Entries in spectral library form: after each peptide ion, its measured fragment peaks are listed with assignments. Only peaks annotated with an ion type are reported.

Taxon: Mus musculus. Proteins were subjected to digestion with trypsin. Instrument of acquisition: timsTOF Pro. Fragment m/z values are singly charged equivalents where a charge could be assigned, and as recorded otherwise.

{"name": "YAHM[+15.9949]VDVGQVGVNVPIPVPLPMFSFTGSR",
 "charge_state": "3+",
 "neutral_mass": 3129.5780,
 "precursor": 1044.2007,
 "msms": [[515.251, 4.7, "y9++"], [636.803, 5.3, "b12++"], [743.361, 73.2, "b14++"], [782.891, 5.2, "b15-H2O++"], [801.384, 5.3, "y7+"], [832.363, 19.8, "b7+"], [946.478, 14.8, "b18++"], [995.024, 8.5, "b19++"], [1017.444, 6.4, "b9+"], [1029.487, 19.8, "y9+"], [1116.519, 7.0, "b10+"], [1173.517, 7.4, "b11+"], [1239.613, 69.5, "y11+"], [1369.607, 13.7, "b13-NH3+"], [1386.644, 41.7, "b13+"], [1435.738, 100.0, "y13+"], [1468.683, 17.5, "b14-NH3+"], [1582.771, 11.1, "b15+"], [1645.883, 72.3, "y15+"], [1695.848, 33.6, "b16+"], [2513.330, 4.9, "y24+"]]}
Certainty: secure

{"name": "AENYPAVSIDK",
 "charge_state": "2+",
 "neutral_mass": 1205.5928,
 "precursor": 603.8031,
 "msms": [[262.136, 2.1, "y2+"], [268.163, 2.3, "PAV internal"], [315.126, 12.8, "b3+"], [355.194, 4.0, "PAVS internal"], [375.220, 2.1, "y3+"], [450.194, 7.0, "a4+"], [462.253, 13.6, "y4+"], [468.277, 2.9, "PAVSI internal"], [478.187, 3.7, "b4+"], [558.212, 1.7, "b5-NH3+"], [561.323, 7.3, "y5+"], [575.241, 1.2, "b5+"], [583.306, 9.6, "PAVSID internal"], [632.357, 15.0, "y6+"], [711.400, 2.3, "y7-H2O+"], [729.410, 100.0, "y7+"], [892.473, 17.8, "y8+"], [989.494, 3.1, "y9-NH3+"], [1006.515, 22.4, "y9+"]]}
Certainty: secure